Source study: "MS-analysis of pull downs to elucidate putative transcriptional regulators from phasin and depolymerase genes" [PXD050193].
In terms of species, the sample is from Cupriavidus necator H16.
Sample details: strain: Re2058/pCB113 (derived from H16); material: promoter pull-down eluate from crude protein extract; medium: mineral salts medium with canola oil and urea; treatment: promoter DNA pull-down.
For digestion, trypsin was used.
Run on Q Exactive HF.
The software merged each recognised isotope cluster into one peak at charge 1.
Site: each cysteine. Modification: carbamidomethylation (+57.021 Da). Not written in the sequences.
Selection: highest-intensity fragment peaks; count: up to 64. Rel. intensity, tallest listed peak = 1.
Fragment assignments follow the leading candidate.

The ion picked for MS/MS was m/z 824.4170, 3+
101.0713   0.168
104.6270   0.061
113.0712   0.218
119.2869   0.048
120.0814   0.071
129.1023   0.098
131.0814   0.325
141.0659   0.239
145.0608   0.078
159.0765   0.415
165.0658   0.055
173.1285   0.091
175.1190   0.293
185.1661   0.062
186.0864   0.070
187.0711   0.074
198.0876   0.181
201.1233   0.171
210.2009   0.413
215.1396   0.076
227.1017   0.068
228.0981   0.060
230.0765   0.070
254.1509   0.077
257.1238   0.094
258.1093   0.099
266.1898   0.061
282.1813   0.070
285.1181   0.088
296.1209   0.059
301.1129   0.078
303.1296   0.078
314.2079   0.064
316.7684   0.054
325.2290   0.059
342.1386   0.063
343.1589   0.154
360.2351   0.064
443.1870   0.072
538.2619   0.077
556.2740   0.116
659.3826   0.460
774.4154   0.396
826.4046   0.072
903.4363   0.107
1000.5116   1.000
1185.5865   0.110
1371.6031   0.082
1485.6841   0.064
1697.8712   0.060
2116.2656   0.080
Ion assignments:
175.1190  y(1) +R
360.2351  y(3) +GK
659.3826  y(6) +GEI
774.4154  y(7) +N[+0.9840]
1000.5116  y(9) +PE
1185.5865  y(11) +GQ
1485.6841  y(14) +NDA
159.0765  b(2) +GT
303.1296  b(4) +GS
141.0659  b(2)-H2O
198.0876  b(3)-H2O
285.1181  b(4)-H2O
342.1386  b(5)-H2O
443.1870  b(6)-H2O
556.2740  b(7)-H2O
131.0814  a(2)
145.0608  internal GS
173.1285  internal VT-CO
186.0864  internal GQ
187.0711  internal DA
201.1233  internal VT
215.1396  internal TL
227.1017  internal PE
230.0765  internal ND
257.1238  internal AGQ
301.1129  internal NDA
314.2079  internal TLV
343.1589  internal LND
101.0713  Imm-Q
Putative peptide: GTGSGTLVTVLNDAGQPEN[+0.9840]GEIGKR, good
Modifications: deamidation on N19; Formula: C102H171N31O40; Cleavages seen: 9 of 24; From protein: Outer membrane protein assembly factor BamC (bamC, Q0KCC5); Residues: 374-398; Species: Cupriavidus necator; Order taken from the database: G1-T2, G3-S4, G5-L11, N12-A14, G15-Q16, P17-E18, G20-I22, G23-K24